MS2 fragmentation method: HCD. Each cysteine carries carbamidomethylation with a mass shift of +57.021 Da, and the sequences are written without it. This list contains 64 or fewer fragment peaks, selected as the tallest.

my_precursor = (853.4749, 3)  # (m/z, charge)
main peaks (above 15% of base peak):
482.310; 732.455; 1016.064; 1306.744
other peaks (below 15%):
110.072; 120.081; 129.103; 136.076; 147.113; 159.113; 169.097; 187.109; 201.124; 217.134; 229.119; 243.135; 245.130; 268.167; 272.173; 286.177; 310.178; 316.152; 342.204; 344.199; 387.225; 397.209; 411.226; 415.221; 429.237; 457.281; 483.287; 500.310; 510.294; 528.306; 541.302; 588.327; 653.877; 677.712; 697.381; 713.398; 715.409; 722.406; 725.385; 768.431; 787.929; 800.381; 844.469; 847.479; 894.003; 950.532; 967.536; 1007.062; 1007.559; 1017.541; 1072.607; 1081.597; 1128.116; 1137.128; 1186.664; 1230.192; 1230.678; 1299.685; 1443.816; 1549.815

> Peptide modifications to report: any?
No modifications to list.

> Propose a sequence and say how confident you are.
VSVELPFVLMHPKPHDHIPLPR
Certainty: 0.99
Next best: none close

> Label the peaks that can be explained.
immonium H	110.072
immonium F	120.081
a(2)	159.113
b(2)-18	169.097
b(2)	187.109
internal VE-28	201.124
internal PF-28	217.134
internal VE	229.119
internal EL	243.135
internal PF	245.130
b(3)-18	268.167
y(2)	272.173
b(3)	286.177
internal SVE	316.152
internal VEL	342.204
internal PFV	344.199
a(4)	387.225
b(4)-18	397.209
b(4)	415.221
internal SVEL	429.237
internal LPFV	457.281
y(4)	482.310
a(5)	500.310
b(5)-18	510.294
b(5)	528.306
y(9)^2+	541.302
internal PFVLM	588.327
y(11)^2+	653.877
y(12)-18^2+	713.398
y(12)^2+	722.406
internal PFVLMH	725.385
y(6)	732.455
y(13)^2+	787.929
y(14)^2+	844.469
y(7)	847.479
y(15)^2+	894.003
y(16)^2+	967.536
y(17)-18^2+	1007.062
y(17)-17^2+	1007.559
y(17)^2+	1016.064
y(18)^2+	1072.607
y(9)	1081.597
y(19)-18^2+	1128.116
y(19)^2+	1137.128
y(20)^2+	1186.664
y(11)	1306.744
y(12)	1443.816

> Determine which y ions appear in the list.
y2, y4, y6, y7, y9, y11, y12, y13, y14, y15, y16, y17, y18, y19 and y20.

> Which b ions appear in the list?
b2, b3, b4 and b5.